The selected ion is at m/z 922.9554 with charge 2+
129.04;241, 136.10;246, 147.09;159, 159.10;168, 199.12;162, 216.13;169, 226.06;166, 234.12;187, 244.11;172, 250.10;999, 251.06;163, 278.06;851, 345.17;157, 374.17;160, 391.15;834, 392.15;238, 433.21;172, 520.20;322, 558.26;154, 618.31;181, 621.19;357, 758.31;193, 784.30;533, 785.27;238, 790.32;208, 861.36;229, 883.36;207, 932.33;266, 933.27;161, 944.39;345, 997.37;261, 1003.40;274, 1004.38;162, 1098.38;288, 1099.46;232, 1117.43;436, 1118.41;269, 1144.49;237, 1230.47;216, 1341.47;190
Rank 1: NYILDQTNVYTSAQSK [almost certain]
Mods: none | Formula: C80H125N21O29 | Calculated monoisotopic mass: 1843.8952 Da | Explained intensity: 66% | Observed mass: 1843.896 Da | Residues the ladder does not order: N1-Y2, D5-Q6, A13-Q14
Peak labels: 147.09 [y1+]; 234.12 [y2+]; 433.21 [y4+]; 520.20 [y5+]; 621.19 [y6+]; 784.30 [y7+]; 883.36 [y8+]; 997.37 [y9+]; 1098.38 [y10+]; 1341.47 [y12+]; 278.06 [b2+]; 391.15 [b3+]; 129.04 [y1-H2O+]; 216.13 [y2-H2O+]; 345.17 [y3-NH3+]; 374.17 [b3-NH3+]; 944.39 [b8-H2O+]; 250.10 [a2+]; 136.10 [Y immonium]; 392.15 [b3+ isotope]; 785.27 [y7+ isotope]; 1099.46 [y10+ isotope]

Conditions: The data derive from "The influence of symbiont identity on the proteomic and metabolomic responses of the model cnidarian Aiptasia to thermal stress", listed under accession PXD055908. Taxonomy: Exaiptasia diaphana. The sample: material: host tissue fraction (symbionts removed). Cleavage enzyme: trypsin. Acquisition: HCD on Orbitrap Fusion Lumos. Fragment m/z values are accurate only to about 0.5.